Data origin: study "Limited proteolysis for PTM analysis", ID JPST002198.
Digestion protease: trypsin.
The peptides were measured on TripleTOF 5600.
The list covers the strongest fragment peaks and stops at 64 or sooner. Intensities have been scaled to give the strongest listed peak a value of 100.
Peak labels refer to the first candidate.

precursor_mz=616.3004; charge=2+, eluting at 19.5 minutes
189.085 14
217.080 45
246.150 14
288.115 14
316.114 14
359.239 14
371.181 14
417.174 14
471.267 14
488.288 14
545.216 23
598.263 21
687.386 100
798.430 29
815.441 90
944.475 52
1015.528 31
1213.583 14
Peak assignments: y3 +LAR at 359.239, y4 +E at 488.288, y6 +AQ at 687.386, y7 +Q at 815.441, y8 +E at 944.475, y9 +A at 1015.528, b2 +TD at 217.080, b3 +A at 288.115, b5 +EQ at 545.216, a2 at 189.085, int(DAE) at 316.114
Possible identities: {"TDAEQAQELAR": 0.99}
Modified residues: none
Formula: C49H82N16O21
Error: +1.8 ppm
Backbone bonds with an ion: 6 of 10
Source protein: Pyridoxine 5'-phosphate synthase (pdxJ, P0A795)
Protein positions: 164-174
Species: Escherichia coli
Precursor neutral mass: 1230.586 Da